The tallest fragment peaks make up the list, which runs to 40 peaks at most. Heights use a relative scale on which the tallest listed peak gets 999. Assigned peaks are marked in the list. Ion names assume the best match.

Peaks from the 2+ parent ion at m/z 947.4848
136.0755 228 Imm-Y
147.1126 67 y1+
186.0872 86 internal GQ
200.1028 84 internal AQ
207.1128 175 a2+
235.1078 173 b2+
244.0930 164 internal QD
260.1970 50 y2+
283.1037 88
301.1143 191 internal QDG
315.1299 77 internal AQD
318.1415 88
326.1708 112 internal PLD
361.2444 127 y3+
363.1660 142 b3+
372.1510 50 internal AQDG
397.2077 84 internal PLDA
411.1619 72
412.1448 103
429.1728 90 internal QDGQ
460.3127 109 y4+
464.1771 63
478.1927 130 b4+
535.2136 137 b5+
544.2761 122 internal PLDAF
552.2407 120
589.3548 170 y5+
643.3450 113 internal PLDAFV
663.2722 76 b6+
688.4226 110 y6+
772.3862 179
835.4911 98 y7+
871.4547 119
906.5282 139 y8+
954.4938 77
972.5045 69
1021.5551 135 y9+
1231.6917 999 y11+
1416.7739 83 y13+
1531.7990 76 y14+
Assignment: YAQDGQPLDAFVEVTLK (very strong)
Modified residues: none; Molecular formula: C86H132N20O28; Calculated mass: 1892.9520 Da; Mass error: +1.6 ppm; Bond coverage: 14 of 16; Measured neutral mass: 1892.955 Da; Residues whose order the peaks leave open: Y1-A2, P7-L8

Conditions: The proteins had been digested by trypsin. The fragmentation method was HCD, and the measurements were made on Orbitrap Exploris 480.